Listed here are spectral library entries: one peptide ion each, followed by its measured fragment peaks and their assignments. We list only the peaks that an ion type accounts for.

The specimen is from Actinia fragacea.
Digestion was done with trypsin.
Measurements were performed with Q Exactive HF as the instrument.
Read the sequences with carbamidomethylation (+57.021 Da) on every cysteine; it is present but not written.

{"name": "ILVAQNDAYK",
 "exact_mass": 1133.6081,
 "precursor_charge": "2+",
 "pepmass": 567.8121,
 "x": [129.10, 130.09, 136.08, 143.12, 147.11, 171.11, 199.18, 227.17, 301.11, 310.17, 496.24, 610.28, 721.31, 738.34, 809.38, 908.44, 1021.53],
 "i": [26, 15, 30, 11, 23, 9, 97, 79, 10, 13, 11, 15, 19, 23, 75, 100, 16],
 "ann": ["y1-H2O", "y1-NH3", "immonium Y", "internal VA-CO", "y1", "internal VA", "a2", "b2", "internal NDA", "y2", "y4", "y5", "y6-NH3", "y6", "y7", "y8", "y9"]}
Reliability: 99%

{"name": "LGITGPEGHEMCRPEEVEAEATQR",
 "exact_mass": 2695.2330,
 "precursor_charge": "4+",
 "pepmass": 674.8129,
 "x": [101.07, 102.06, 104.05, 110.07, 143.12, 171.11, 175.12, 254.15, 256.13, 272.16, 284.12, 284.20, 329.18, 367.23, 385.24, 387.20, 404.22, 475.26, 604.30, 657.96, 658.29, 676.97, 752.33, 771.34, 787.86, 788.37, 804.38, 805.02, 853.38, 853.88, 861.72, 903.45, 909.40, 917.90, 918.40, 986.43, 1014.95, 1079.46, 1127.99, 1156.50, 1157.00, 1258.59],
 "i": [13, 18, 13, 13, 73, 83, 40, 17, 14, 24, 24, 19, 12, 11, 20, 20, 17, 44, 22, 10, 18, 13, 47, 84, 16, 20, 30, 85, 42, 56, 14, 14, 11, 59, 100, 29, 46, 18, 21, 21, 55, 22],
 "ann": ["immonium Q", "immonium E", "immonium M", "immonium H", "a2", "b2", "y1", "internal GIT-H2O", "internal TGP", "internal GIT", "internal GPE", "b3", "internal GITG", "b4-H2O", "b4", "y3-NH3", "y3", "y4", "y5", "y16+++", "y16+++ isotope", "y17+++", "y19+++", "y20+++", "y13++", "y13++ isotope", "y7", "y21+++", "y14++", "y14++ isotope", "y23+++", "y8", "y15-NH3++", "y15++", "y15++ isotope", "y16++", "y17++", "y18++", "y19++", "y20++", "y20++ isotope", "y11"]}
Reliability: 99%

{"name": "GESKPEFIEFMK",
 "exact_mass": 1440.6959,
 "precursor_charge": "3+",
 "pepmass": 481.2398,
 "x": [102.05, 104.05, 120.08, 129.10, 130.09, 147.11, 159.08, 187.07, 278.15, 374.17, 425.22, 520.76, 536.25, 554.26, 667.35, 814.41, 1040.50],
 "i": [29, 15, 91, 100, 19, 26, 50, 26, 17, 13, 18, 24, 14, 27, 13, 19, 44],
 "ann": ["immonium E", "immonium M", "immonium F", "y1-H2O", "y1-NH3", "y1", "a2", "b2", "y2", "internal PEF", "y3", "y8++", "y4-H2O", "y4", "y5", "y6", "y8"]}
Reliability: 99%

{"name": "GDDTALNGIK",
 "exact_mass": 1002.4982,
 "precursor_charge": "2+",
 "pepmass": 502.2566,
 "x": [129.10, 130.09, 145.06, 145.10, 147.11, 155.08, 172.07, 173.06, 173.09, 185.13, 189.09, 199.07, 203.07, 217.08, 228.13, 231.06, 260.20, 270.07, 270.11, 285.15, 286.17, 288.08, 288.12, 314.10, 317.22, 332.11, 356.19, 371.12, 389.13, 407.22, 414.23, 431.26, 442.16, 460.16, 464.74, 465.24, 493.25, 527.32, 544.34, 555.23, 598.35, 615.38, 716.43, 813.44, 814.43, 831.45],
 "i": [23, 14, 36, 7, 39, 8, 7, 64, 8, 3, 19, 8, 3, 21, 3, 12, 12, 7, 12, 16, 3, 27, 7, 7, 29, 3, 16, 17, 7, 13, 11, 31, 7, 4, 4, 4, 7, 4, 68, 3, 4, 100, 46, 14, 5, 47],
 "ann": ["y1-H2O", "y1-NH3", "a2", "internal TA-CO", "y1", "internal TA-H2O", "internal NG", "b2", "internal TA", "internal AL", "internal DT-CO", "internal DT-H2O", "internal DD-CO", "internal DT", "internal LN", "internal DD", "y2", "b3-H2O", "internal DTA-H2O", "internal LNG", "internal TAL", "b3", "internal DTA", "internal DDT-H2O", "y3", "internal DDT", "internal ALNG", "b4-H2O", "b4", "y8-H2O++", "y4-NH3", "y4", "b5-H2O", "b5", "y9-H2O++", "y9-H2O++ isotope", "precursor-H2O++", "y5-NH3", "y5", "b6-H2O", "y6-NH3", "y6", "y7", "y8-H2O", "y8-NH3", "y8"]}
Reliability: 99%

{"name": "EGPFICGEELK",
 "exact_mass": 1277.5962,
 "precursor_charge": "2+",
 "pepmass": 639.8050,
 "x": [102.05, 120.08, 127.09, 129.10, 130.09, 133.04, 147.11, 155.08, 169.06, 187.07, 217.13, 233.16, 245.13, 260.20, 261.16, 266.11, 284.12, 302.15, 316.11, 347.10, 358.21, 371.23, 389.24, 413.18, 476.14, 489.24, 526.26, 546.77, 575.30, 718.30, 735.33, 848.41, 995.48, 1092.53],
 "i": [4, 11, 3, 20, 8, 5, 13, 3, 5, 6, 28, 5, 18, 15, 3, 33, 3, 4, 6, 5, 4, 5, 4, 18, 13, 3, 4, 21, 24, 8, 100, 56, 26, 7],
 "ann": ["a1", "immonium F", "internal GP-CO", "y1-H2O", "y1-NH3", "immonium C(cam)", "y1", "internal GP", "b2-H2O", "b2", "internal PF-CO", "internal FI-CO", "internal PF", "y2", "internal FI", "b3-H2O", "b3", "internal GPF", "internal GEE", "internal CGE", "internal PFI", "y3-H2O", "y3", "b4-H2O", "internal CGEE", "y8-H2O++", "b5-H2O", "y9++", "y5", "y6-NH3", "y6", "y7", "y8", "y9"]}
Reliability: 99%